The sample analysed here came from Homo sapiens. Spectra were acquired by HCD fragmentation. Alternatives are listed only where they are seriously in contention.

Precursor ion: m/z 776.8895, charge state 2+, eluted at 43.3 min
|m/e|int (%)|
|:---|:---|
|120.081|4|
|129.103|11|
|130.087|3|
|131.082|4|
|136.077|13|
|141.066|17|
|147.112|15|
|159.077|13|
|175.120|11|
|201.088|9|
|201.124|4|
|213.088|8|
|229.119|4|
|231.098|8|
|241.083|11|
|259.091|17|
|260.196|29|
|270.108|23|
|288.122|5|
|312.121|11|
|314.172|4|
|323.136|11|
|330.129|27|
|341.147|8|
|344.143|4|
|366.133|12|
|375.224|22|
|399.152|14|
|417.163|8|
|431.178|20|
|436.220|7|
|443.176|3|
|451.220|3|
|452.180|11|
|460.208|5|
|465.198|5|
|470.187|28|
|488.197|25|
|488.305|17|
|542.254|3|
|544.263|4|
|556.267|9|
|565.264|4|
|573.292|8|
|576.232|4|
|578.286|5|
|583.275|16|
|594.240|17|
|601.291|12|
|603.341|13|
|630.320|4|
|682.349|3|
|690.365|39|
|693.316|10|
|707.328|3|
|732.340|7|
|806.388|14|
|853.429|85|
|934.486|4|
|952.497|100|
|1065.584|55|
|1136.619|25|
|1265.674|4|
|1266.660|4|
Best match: GTEEAIVYSDIDLK
Conf.: 99%
Modified residues: none | Chemical formula: C68H109N15O26 | Monoisotopic mass: 1551.7668 Da | Precursor error: -1.5 ppm | Backbone bonds with an ion: 12 of 13 | Species: Homo sapiens
Matched peaks:
129.103 y1-H2O
130.087 y1-NH3
131.082 a2
136.077 immonium Y
141.066 b2-H2O
147.112 y1
159.077 b2
201.088 int(EA)
201.124 int(DI-CO)
213.088 int(TE-H2O)
229.119 int(DI)
231.098 int(TE)
241.083 int(EE-H2O)
259.091 int(EE)
260.196 y2
270.108 b3-H2O
288.122 b3
312.121 int(EEA-H2O)
314.172 int(EAI)
330.129 int(EEA)
344.143 int(DID)
366.133 int(YSD)
375.224 y3
399.152 b4-H2O
417.163 b4
431.178 int(TEEA)
465.198 int(VYSD)
470.187 b5-H2O
488.197 b5
488.305 y4
573.292 a6
583.275 b6-H2O
601.291 b6
603.341 y5
682.349 b7-H2O
690.365 y6
853.429 y7
934.486 y8-H2O
952.497 y8
1065.584 y9
1136.619 y10
1265.674 y11